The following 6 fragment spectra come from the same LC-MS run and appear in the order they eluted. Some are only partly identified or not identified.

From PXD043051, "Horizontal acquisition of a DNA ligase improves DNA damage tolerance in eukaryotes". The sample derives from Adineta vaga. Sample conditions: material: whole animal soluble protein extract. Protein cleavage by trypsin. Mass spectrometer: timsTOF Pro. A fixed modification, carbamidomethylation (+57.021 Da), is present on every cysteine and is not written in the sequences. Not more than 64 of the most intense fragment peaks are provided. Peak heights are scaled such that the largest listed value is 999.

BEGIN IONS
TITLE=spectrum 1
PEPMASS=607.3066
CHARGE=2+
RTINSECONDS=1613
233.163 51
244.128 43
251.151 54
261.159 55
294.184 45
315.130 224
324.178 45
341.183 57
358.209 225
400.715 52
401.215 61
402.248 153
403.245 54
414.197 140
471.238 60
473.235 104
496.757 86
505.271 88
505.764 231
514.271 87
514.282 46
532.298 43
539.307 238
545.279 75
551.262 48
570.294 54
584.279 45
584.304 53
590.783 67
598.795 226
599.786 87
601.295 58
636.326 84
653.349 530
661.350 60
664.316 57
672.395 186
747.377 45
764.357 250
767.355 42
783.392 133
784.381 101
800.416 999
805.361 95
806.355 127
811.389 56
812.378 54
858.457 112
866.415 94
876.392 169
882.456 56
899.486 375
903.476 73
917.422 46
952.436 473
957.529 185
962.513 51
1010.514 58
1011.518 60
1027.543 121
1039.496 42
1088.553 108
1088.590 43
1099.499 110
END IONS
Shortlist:
- IFSTYQDPNK selected as M+1 (99%)
Matched peaks: 358.209 (y3); 473.235 (y4); 601.295 (y5); 764.357 (y6); 1099.499 (y9); 261.159 (b2); 952.436 (b8); 244.128 (y2-NH3); 341.183 (y3-NH3); 233.163 (a2)

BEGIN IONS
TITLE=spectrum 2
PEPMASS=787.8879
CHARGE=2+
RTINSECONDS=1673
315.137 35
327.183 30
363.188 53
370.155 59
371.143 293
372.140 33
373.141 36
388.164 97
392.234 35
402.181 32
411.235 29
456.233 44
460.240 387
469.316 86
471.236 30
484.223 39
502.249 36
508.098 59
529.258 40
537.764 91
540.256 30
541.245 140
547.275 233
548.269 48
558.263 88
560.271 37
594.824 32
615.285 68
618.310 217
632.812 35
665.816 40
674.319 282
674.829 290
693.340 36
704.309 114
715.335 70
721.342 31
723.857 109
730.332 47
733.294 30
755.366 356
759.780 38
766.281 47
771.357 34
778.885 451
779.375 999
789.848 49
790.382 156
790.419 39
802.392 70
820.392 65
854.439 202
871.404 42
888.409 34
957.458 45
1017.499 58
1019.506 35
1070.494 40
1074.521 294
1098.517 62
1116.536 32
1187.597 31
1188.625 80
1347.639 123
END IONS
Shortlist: unidentified

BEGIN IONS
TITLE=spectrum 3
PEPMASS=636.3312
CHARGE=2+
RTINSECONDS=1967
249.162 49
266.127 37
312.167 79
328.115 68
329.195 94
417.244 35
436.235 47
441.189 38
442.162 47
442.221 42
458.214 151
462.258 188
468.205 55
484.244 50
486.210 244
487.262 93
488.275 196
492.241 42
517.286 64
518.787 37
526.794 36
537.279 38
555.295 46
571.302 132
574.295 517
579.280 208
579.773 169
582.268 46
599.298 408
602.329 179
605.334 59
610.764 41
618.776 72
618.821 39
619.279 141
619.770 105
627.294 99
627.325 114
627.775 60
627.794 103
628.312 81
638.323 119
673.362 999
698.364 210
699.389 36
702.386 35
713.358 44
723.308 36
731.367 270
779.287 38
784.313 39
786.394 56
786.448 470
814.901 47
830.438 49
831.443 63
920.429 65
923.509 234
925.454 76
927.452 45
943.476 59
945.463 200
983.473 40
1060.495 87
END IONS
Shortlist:
- YGQHIVSGTPGR (99%)
Precursor mass error: +4.7 ppm
Matched peaks: 329.195 (y3); 487.262 (y5); 574.295 (y6); 673.362 (y7); 786.448 (y8); 923.509 (y9); 462.258 (y9^2); 486.210 (b4); 599.298 (b5); 698.364 (b6); 943.476 (b9); 312.167 (y3-NH3); 517.286 (y10-H2O^2); 468.205 (b4-H2O); 582.268 (b5-NH3); 925.454 (b9-H2O); 458.214 (a4); 571.302 (a5); 627.325 (precursor-H2O^2); 266.127 (QH internal); 436.235 (GQHI internal)

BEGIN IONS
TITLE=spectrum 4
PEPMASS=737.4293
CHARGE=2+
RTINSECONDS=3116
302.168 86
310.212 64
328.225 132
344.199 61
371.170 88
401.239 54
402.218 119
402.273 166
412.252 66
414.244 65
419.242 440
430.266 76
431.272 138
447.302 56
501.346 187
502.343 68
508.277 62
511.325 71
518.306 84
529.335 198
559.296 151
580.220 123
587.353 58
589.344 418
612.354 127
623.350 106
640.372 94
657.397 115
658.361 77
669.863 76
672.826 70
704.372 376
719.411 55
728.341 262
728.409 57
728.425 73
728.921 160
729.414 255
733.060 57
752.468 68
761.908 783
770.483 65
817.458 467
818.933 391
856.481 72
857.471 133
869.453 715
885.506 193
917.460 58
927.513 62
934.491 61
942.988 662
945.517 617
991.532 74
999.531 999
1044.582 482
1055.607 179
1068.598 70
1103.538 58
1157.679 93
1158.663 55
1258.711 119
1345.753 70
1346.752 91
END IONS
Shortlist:
- KSTIVQIDAVPFR (99%)
Precursor mass error: +6.1 ppm
Matched peaks: 419.242 (y3); 518.306 (y4); 589.344 (y5); 704.372 (y6); 817.458 (y7); 945.517 (y8); 1044.582 (y9); 1157.679 (y10); 1258.711 (y11); 1345.753 (y12); 430.266 (b4); 529.335 (b5); 657.397 (b6); 770.483 (b7); 885.506 (b8); 1055.607 (b10); 402.218 (y3-NH3); 927.513 (y8-H2O); 412.252 (b4-H2O); 511.325 (b5-H2O); 640.372 (b6-NH3); 752.468 (b7-H2O); 402.273 (a4); 728.425 (precursor-H2O^2); 728.921 (precursor-NH3^2); 344.199 (VPF internal); 401.239 (STIV internal); 1346.752 (y12+i)

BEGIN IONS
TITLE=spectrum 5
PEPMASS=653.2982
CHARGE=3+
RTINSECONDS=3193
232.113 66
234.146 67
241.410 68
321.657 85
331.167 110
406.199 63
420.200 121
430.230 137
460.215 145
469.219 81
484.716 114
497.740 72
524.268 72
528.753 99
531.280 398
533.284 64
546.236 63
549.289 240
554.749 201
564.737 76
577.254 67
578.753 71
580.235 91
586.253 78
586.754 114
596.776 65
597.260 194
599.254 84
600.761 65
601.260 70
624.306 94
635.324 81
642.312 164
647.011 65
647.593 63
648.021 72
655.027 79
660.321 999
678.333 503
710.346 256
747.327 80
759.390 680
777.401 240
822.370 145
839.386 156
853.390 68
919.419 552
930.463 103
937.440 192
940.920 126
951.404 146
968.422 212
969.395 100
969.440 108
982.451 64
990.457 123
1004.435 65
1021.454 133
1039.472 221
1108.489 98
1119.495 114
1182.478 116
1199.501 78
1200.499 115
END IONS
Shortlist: not identified

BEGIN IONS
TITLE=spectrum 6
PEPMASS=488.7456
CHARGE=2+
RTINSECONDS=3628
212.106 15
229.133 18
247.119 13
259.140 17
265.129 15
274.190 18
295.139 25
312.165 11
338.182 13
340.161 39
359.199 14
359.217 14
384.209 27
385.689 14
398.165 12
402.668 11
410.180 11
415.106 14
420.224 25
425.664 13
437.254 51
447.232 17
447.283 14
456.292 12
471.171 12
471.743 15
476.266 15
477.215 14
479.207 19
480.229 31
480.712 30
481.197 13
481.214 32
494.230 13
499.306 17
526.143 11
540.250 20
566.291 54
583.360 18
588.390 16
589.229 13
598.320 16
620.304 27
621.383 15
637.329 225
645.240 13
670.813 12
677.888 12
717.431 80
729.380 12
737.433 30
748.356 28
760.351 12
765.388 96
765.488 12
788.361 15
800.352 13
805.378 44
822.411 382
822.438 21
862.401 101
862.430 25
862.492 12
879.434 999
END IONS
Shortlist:
- PGGQAEYVR (99%)
Precursor mass error: -0.8 ppm
Matched peaks: 274.190 (y2); 437.254 (y3); 566.291 (y4); 637.329 (y5); 765.388 (y6); 822.411 (y7); 879.434 (y8); 212.106 (b3); 340.161 (b4); 540.250 (b6); 420.224 (y3-NH3); 620.304 (y5-NH3); 748.356 (y6-NH3); 805.378 (y7-NH3); 862.401 (y8-NH3); 312.165 (a4); 480.229 (precursor-NH3^2)